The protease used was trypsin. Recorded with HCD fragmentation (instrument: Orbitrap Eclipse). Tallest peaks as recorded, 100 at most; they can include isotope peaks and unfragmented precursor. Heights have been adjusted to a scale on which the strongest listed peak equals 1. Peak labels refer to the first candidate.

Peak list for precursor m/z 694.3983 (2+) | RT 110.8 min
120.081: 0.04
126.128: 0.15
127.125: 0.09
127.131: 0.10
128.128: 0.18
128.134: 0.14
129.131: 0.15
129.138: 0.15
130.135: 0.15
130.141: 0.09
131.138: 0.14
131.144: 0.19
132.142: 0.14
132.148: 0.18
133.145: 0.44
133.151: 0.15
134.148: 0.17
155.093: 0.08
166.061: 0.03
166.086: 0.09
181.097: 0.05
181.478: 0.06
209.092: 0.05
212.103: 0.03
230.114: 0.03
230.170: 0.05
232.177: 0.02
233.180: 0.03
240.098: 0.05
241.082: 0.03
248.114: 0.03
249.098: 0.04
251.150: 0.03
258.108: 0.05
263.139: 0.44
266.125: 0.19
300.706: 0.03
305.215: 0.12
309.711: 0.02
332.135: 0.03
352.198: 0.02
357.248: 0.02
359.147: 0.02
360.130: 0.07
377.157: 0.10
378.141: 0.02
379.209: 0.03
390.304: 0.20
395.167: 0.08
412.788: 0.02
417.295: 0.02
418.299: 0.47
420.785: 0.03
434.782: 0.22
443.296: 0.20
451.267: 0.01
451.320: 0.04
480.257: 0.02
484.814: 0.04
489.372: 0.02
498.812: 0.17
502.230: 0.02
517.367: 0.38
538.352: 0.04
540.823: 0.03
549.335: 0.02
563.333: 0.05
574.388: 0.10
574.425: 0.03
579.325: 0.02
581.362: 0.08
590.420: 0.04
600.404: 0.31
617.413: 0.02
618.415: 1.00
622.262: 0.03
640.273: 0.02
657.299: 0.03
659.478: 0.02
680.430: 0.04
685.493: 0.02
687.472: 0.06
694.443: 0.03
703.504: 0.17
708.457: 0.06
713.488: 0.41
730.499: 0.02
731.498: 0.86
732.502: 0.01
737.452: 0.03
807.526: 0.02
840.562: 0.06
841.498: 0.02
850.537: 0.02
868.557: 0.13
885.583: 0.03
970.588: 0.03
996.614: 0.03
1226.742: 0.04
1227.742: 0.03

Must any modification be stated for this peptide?
Yes, it bears a TMTpro tag on the N-terminus.

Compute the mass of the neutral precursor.
Take the m/z, subtract 1.00728, multiply what remains by 2, and you get 1386.782 Da.

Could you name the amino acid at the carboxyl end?
F = phenylalanine.

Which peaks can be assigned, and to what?
166.086 (y1 +F); 263.139 (y2 +P); 657.299 (y5 +HQE); 418.299 (b1 +(tmtpro)-I); 517.367 (b2 +V); 618.415 (b3 +T); 731.498 (b4 +I); 868.557 (b5 +H); 434.782 (b5++); 996.614 (b6 +Q); 498.812 (b6++); 563.333 (b7++ +E); 502.230 (y4-H2O); 640.273 (y5-NH3); 600.404 (b3-H2O); 713.488 (b4-H2O); 390.304 (a1); 489.372 (a2); 590.420 (a3); 703.504 (a4); 840.562 (a5); 230.114 (int QE-CO); 240.098 (int QE-H2O); 251.150 (int IH); 258.108 (int QE); 266.125 (int HQ); 352.198 (int TIH); 377.157 (int HQE-H2O); 379.209 (int IHQ); 395.167 (int HQE); 451.267 (int VTIH); 480.257 (int TIHQ); 120.081 (imm F); 305.215 (intact tag); 126.128 (tag reporter); 127.125 (tag reporter); 127.131 (tag reporter); 128.128 (tag reporter); 128.134 (tag reporter); 129.131 (tag reporter); 129.138 (tag reporter); 130.135 (tag reporter); 130.141 (tag reporter); 131.138 (tag reporter); 131.144 (tag reporter); 132.142 (tag reporter); 132.148 (tag reporter); 133.145 (tag reporter); 133.151 (tag reporter); 134.148 (tag reporter); 732.502 (b4 isotope)

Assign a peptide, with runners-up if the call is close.
(tmtpro)-IVTIHQEPF (confidence 99%)

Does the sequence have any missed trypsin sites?
No missed sites.

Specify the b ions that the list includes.
b1, b2, b3, b4, b5, b6 and b7.

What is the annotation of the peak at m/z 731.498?
It is b4 at m/z 731.498: the first 4 residues (IVTI), charge 1+.